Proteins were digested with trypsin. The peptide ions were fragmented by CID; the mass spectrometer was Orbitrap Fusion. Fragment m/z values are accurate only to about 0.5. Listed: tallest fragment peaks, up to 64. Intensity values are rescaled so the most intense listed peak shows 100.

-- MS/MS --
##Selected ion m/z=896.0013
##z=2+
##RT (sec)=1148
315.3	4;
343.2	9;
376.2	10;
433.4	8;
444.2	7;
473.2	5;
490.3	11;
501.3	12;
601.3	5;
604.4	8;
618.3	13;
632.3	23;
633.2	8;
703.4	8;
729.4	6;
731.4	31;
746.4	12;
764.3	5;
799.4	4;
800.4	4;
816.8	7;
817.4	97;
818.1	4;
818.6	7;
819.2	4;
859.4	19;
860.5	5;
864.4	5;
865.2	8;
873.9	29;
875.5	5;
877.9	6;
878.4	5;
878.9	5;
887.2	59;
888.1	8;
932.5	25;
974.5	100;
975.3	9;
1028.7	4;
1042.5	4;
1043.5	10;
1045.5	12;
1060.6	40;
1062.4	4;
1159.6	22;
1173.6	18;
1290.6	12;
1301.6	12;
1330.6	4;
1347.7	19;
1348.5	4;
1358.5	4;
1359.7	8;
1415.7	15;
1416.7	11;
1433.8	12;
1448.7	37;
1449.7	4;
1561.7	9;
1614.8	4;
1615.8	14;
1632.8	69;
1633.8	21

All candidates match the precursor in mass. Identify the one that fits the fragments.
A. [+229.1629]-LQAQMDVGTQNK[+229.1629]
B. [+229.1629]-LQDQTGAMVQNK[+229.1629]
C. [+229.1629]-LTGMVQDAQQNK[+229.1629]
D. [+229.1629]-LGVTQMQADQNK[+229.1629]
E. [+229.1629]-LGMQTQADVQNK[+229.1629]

Selected: C, [+229.1629]-LTGMVQDAQQNK[+229.1629].

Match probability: 99%
Peak labels: 315.3 [a1], 343.2 [b1], 376.2 [y1], 444.2 [b2], 490.3 [y2], 501.3 [b3], 601.3 [y3-NH3], 604.4 [a4], 618.3 [y3], 632.3 [b4], 633.2 [b4 M+1], 703.4 [a5], 729.4 [y4-NH3], 731.4 [b5], 746.4 [y4], 799.4 [y5-H2O], 800.4 [y5-NH3], 817.4 [y5], 859.4 [b6], 860.5 [b6 M+1], 887.2 [p-H2O++], 932.5 [y6], 974.5 [b7], 1042.5 [y7-H2O], 1043.5 [y7-NH3], 1045.5 [b8], 1060.6 [y7], 1159.6 [y8], 1173.6 [b9], 1290.6 [y9], 1301.6 [b10], 1330.6 [y10-NH3], 1347.7 [y10], 1348.5 [y10 M+1], 1415.7 [b11], 1416.7 [b11 M+1], 1448.7 [y11], 1449.7 [y11 M+1]